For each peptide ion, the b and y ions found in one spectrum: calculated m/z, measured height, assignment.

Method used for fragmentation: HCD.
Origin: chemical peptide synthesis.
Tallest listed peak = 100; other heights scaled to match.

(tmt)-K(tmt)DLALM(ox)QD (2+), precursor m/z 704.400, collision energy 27
134.045 = 1 y1
262.103 = 30 y2
409.139 = 31 y3
443.792 = 38 b4(2+)
500.334 = 69 b5(2+)
522.223 = 8 y4
573.852 = 100 b6(2+)
587.428 = 9 b1
593.260 = 3 y5
637.881 = 98 b7(2+)
702.455 = 34 b2
706.344 = 12 y6
815.539 = 8 b3
821.371 = 1 y7
886.576 = 18 b4
999.660 = 23 b5
1146.696 = 10 b6

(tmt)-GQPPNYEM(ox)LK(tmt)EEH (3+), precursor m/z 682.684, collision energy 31
156.077 = 66 y1
285.119 = 16 y2
287.192 = 5 b1
386.214 = 8 y4(2+)
414.162 = 13 y3
415.250 = 100 b2
442.756 = 8 y5(2+)
512.303 = 8 b3
516.273 = 16 y6(2+)
580.795 = 5 y7(2+)
723.399 = 55 b5
771.420 = 29 y4
816.400 = 18 y11(2+)
881.466 = 21 b11(2+)
884.504 = 16 y5
886.462 = 16 b6
945.987 = 55 b12(2+)
1015.505 = 18 b7
1031.539 = 8 y6

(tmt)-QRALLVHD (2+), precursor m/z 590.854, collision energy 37
271.104 = 100 y2
349.729 = 4 b4(2+)
370.172 = 10 y3
406.271 = 38 b5(2+)
455.805 = 51 b6(2+)
524.335 = 49 b7(2+)
698.451 = 6 b4
811.535 = 36 b5
910.604 = 66 b6

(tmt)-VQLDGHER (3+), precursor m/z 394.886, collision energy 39
175.119 = 47 y1
221.114 = 33 y3(2+)
249.625 = 17 y4(2+)
304.162 = 43 y2
307.138 = 2 y5(2+)
329.239 = 100 b1
441.220 = 16 y3
457.297 = 91 b2
498.242 = 55 y4
570.381 = 9 b3
613.269 = 30 y5
685.408 = 12 b4
726.353 = 4 y6
742.430 = 4 b5

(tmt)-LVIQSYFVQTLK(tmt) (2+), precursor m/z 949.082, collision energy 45
343.254 = 100 b1
376.276 = 29 y1
442.323 = 75 b2
489.360 = 12 y2
555.407 = 25 b3
590.407 = 9 y3
683.465 = 21 b4
718.466 = 6 y4
770.497 = 17 b5
817.534 = 3 y5
933.561 = 6 b6
964.603 = 2 y6
1080.629 = 5 b7
1179.698 = 1 b8
1214.698 = 1 y8

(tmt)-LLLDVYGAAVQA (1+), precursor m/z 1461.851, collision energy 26
343.254 = 4 b1
456.338 = 6 b2
569.422 = 10 b3
679.341 = 3 y7
684.449 = 35 b4
783.518 = 38 b5
946.581 = 51 b6
1003.603 = 26 b7
1074.640 = 65 b8
1145.677 = 77 b9
1244.745 = 100 b10
1372.804 = 46 b11

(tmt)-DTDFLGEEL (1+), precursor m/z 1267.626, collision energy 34
345.197 = 20 b1
446.245 = 7 b2
561.272 = 100 b3
707.361 = 2 y6
708.340 = 43 b4
821.424 = 23 b5
878.446 = 14 b6
1007.488 = 17 b7
1136.531 = 9 b8

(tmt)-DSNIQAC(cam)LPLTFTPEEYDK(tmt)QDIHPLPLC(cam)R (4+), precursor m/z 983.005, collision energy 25
659.356 = 17 b4
755.423 = 17 y6
787.415 = 17 b5
858.452 = 33 b6
933.484 = 83 y21(3+)
1018.482 = 50 b7
1120.073 = 83 y16(2+)
1120.593 = 100 y9
1131.567 = 100 b8
1170.596 = 33 y17(2+)
1244.131 = 33 y18(2+)
1294.654 = 33 y19(2+)
1399.723 = 100 y21(2+)

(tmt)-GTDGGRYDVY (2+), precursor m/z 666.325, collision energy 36
182.081 = 7 y1
281.150 = 3 y2
287.192 = 6 b1
387.209 = 15 b6(2+)
388.239 = 11 b2
468.740 = 3 b7(2+)
503.266 = 71 b3
526.254 = 100 b8(2+)
560.288 = 6 b4
575.788 = 6 b9(2+)
617.309 = 9 b5
772.362 = 2 y6
829.384 = 97 y7
944.411 = 14 y8
1045.458 = 5 y9

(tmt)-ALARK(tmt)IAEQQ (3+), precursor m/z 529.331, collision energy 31
147.076 = 81 y1
275.135 = 15 y2
301.207 = 15 b1
321.218 = 10 b4(2+)
414.291 = 21 b2
485.328 = 10 b3
556.389 = 10 b6(2+)
586.851 = 12 y8(2+)
591.908 = 10 b7(2+)
643.393 = 54 y9(2+)
656.429 = 100 b8(2+)
720.459 = 83 b9(2+)

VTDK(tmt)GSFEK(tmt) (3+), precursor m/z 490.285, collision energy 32
201.123 = 21 b2
326.697 = 9 y3(2+)
376.276 = 79 y1
505.318 = 100 y2
577.353 = 41 y6(2+)
634.866 = 59 y7(2+)
652.387 = 57 y3
685.390 = 22 y8(2+)
730.430 = 8 b5
739.419 = 20 y4
796.440 = 23 y5
817.462 = 7 b6